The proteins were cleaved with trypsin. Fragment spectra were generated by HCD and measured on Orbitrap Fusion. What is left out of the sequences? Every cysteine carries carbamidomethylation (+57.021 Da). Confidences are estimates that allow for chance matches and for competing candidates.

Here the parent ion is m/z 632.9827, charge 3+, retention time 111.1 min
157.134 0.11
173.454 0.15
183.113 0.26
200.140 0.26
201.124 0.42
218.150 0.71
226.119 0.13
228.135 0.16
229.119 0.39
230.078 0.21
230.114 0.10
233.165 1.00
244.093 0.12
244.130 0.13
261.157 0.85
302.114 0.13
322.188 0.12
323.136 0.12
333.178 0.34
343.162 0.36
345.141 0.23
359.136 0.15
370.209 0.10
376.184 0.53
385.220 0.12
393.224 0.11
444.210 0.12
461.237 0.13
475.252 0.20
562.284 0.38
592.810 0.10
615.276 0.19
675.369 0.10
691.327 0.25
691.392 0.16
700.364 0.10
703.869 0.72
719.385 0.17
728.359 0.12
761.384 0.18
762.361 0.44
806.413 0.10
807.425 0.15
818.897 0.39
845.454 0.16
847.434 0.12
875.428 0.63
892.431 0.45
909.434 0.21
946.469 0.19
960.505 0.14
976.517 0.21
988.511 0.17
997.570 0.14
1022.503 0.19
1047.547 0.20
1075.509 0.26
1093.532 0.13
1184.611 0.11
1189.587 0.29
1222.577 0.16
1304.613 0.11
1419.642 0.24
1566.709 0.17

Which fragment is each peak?
218.150 = y2, 333.178 = y3, 461.237 = y4, 562.284 = y5, 691.327 = y6, 762.361 = y7, 909.434 = y8, 703.869 = y12++, 761.384 = y13++, 818.897 = y14++, 892.431 = y15++, 261.157 = b2, 376.184 = b3, 875.428 = b7, 988.511 = b8, 200.140 = y2-H2O, 201.124 = y2-NH3, 444.210 = y4-NH3, 1189.587 = b10-NH3, 233.165 = a2, 847.434 = a7, 230.114 = int(TQ), 244.093 = int(QD), 345.141 = int(TQD), 385.220 = int(DIR)

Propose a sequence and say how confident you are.
LFDDIRDIFAETQDAK [99%]
Probable second peptide in the scan: LDNLAALHAGLMSLVDNK (3+, m/z 632.34): 229.119 = b2, 343.162 = b3, 475.252 = y4, 675.369 = y6, 806.413 = y7, 976.517 = b10, 1047.547 = y10, 1184.611 = y11